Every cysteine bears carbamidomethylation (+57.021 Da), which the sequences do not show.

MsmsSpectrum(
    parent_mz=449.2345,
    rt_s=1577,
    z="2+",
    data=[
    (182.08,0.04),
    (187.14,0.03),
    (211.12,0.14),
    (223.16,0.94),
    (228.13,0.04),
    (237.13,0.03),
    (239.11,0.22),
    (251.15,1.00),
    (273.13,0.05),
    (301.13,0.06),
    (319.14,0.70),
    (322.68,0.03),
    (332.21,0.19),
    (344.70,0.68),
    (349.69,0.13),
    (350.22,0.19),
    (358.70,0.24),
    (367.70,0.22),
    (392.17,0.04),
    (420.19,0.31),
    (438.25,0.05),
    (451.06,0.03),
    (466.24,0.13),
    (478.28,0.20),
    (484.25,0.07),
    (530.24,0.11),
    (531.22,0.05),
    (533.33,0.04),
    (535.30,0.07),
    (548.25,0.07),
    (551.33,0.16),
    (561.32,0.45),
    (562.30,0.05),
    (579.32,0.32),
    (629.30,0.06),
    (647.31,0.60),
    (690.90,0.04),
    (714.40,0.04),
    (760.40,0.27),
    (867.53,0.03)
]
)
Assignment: HLVQTHY, 0.99
PTMs: none | Elemental formula: C41H60N12O11 | Monoisotopic mass: 896.4505 Da | Bond coverage: 6 of 6 | Organism: Homo sapiens | Observed mass: 896.454 Da
Ions assigned: 182.08 [y1], 211.12 [internal TH-CO], 223.16 [a2], 228.13 [internal VQ], 239.11 [internal TH], 251.15 [b2], 301.13 [y2-H2O], 319.14 [y2], 332.21 [b3-H2O], 349.69 [b6-H2O^2+], 350.22 [b3], 358.70 [b6^2+], 420.19 [y3], 466.24 [internal VQTH], 478.28 [b4], 530.24 [y4-H2O], 531.22 [y4-NH3], 548.25 [y4], 551.33 [a5], 561.32 [b5-H2O], 562.30 [b5-NH3], 579.32 [b5], 629.30 [y5-H2O], 647.31 [y5], 760.40 [y6]

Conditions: Biological source: Homo sapiens. Conditions of this sample: run type: fraction series; material: cell lysate tryptic digest; method: 2D SCX-RP UHPLC-MS/MS, short gradients; fraction: SCX 100 mM salt step. Precursor fragmentation: HCD.